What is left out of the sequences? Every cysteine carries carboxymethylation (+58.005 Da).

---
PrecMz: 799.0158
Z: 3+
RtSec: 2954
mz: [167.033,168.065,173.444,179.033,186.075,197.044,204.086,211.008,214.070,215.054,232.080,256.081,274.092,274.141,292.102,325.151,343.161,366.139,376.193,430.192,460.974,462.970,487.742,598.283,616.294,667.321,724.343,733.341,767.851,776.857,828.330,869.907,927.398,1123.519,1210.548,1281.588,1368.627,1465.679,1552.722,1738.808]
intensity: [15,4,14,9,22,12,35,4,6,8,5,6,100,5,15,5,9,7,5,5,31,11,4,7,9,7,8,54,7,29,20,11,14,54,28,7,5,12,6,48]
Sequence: SVSPSASPVVCYQSNR with O-linked sugar of composition HexNAc1Hex1NeuAc1 (+656.228 Da); the site is not settled, probability 90%
Annotated peaks:
ion	m/z
HexNAc-2H2O	168.065
HexNAc-H2O	186.075
HexNAc	204.086
NeuAc-H2O	274.092
b3	274.141
NeuAc	292.102
y5-H2O^2+	325.151
internal SPSA	343.161
HexHexNAc	366.139
y3	376.193
b7-H2O	598.283
b7	616.294
y5	667.321
y13-H2O^2+	724.343
y13^2+	733.341
y14-H2O^2+	767.851
y14^2+	776.857
y6	828.330
Y0^2+	869.907
y7	927.398
y9	1123.519
y10	1210.548
y11	1281.588
y12	1368.627
y13	1465.679
y14	1552.722
Y0	1738.808

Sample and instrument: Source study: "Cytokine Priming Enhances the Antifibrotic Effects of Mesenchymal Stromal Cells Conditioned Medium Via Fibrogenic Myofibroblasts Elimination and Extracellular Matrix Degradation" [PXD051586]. The sample was sourced from Homo sapiens. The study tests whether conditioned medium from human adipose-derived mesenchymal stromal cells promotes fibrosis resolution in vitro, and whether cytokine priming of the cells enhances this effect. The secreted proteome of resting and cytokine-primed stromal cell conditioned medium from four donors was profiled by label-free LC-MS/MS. Sample conditions: strain: adipose-derived mesenchymal stromal cells; material: conditioned medium; treatment: none (resting); extract: proteins retained on 3 kDa filter. The proteins underwent trypsin digestion. Spectrometer: Orbitrap Fusion.